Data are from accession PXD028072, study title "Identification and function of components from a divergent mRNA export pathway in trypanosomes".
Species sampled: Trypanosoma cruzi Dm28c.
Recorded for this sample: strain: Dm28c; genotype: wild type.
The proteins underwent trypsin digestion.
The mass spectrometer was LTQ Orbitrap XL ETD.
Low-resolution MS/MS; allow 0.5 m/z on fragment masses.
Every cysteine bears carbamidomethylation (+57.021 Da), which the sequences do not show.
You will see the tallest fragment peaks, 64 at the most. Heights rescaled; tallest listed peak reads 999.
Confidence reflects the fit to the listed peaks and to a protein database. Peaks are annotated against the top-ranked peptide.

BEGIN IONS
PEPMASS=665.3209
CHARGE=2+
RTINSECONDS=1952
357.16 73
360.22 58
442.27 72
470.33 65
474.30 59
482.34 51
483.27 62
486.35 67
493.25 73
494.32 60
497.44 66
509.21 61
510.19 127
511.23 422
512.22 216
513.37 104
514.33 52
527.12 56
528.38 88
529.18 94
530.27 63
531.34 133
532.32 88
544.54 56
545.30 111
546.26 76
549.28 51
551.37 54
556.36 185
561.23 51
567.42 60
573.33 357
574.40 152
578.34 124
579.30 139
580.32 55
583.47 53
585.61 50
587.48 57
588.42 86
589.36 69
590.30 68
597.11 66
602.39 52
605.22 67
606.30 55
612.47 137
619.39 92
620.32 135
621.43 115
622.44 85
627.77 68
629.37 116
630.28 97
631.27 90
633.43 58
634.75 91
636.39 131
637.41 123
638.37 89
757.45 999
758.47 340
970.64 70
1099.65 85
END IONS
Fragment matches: 531.34 = y5, 757.45 = y7, 970.64 = y9, 1099.65 = y10, 360.22 = b3, 474.30 = b4, 573.33 = b5, 556.36 = b5-NH3, 545.30 = a5, 574.40 = b5 M+1, 758.47 = y7 M+1
Likeliest peptide: MVENVPEPTADK - highly likely
Formula: C56H92N14O21S; Matched intensity: 35%; Bond coverage: 5 of 11; Species: Trypanosoma cruzi; Precursor neutral mass: 1328.627 Da; Residues whose order the peaks leave open: M1-V2, P6-E7, P8-K12